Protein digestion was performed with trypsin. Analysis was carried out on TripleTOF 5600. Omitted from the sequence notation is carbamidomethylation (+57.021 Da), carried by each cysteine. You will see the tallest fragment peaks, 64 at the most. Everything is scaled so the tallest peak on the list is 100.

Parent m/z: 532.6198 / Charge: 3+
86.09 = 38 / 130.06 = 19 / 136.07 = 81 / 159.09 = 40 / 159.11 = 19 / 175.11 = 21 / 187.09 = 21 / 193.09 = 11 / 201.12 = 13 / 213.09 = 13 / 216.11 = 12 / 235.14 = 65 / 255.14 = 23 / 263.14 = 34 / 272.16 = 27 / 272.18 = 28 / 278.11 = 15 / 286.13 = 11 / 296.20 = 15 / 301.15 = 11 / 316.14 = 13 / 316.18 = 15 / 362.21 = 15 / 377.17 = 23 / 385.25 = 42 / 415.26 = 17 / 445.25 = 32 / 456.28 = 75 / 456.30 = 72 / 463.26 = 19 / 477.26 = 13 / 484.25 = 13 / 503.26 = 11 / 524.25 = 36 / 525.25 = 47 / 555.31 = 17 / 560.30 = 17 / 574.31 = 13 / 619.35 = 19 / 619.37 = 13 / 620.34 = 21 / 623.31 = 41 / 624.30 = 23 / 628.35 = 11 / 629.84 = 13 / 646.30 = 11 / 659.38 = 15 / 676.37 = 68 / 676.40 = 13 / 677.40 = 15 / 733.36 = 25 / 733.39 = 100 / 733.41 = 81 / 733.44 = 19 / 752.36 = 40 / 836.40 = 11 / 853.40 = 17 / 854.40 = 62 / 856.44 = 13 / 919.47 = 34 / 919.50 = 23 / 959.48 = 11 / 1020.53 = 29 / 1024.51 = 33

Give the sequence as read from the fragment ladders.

Precursor m/z 532.6198, charge 3+, neutral mass 1594.838 Da.

y-ion series, C-terminus onward, starting at 19.018 (water plus a proton):
y 385.25: +366.23 = a stretch of undetermined residues
y 456.30: +71.05 = A
y 619.35: +163.05 = Y
y 676.37: +57.02 = G
y 733.39: +57.02 = G
y 919.47: +186.08 = W
y 1020.53: +101.06 = T
The gap from the last y ion to the whole peptide (MH+) is 575.31, which corresponds to a stretch of undetermined residues

The b-ion series, read from the N-terminus, with a start of 1.007 (one proton):
b2 263.14: +262.13 = a gap, perhaps V + Y
b3 362.21: +99.07 = V
b4 463.26: +101.05 = T
b6 677.40: +214.14 = a gap, perhaps L/I + T

b 463.26 plus y 1020.53 differs from the neutral mass plus two protons by 113.06 = L/I

Result: [gap 262.13]VTLTWGGYA[gap 366.23], incomplete where a mass is shown. Mass does not tell L from I, so L stands for either.

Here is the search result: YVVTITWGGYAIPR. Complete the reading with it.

- YV: calculated 262.132, observed 262.13
- IPR: calculated 366.238, observed 366.23
Its calculated mass is 1594.851 Da, and the precursor gives 1594.838.

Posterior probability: 99%
Identified fragments: 86.09: Imm-L/I; 159.09: Imm-W; 235.14: a2; 255.14: y2-NH3; 263.14: b2; 362.21: b3; 385.25: y3; 445.25: b4-H2O; 456.30: y4; 463.26: b4; 619.35: y5; 659.38: b6-H2O; 676.37: y6; 677.40: b6; 733.39: y7; 919.47: y8; 959.48: b9-H2O; 1020.53: y9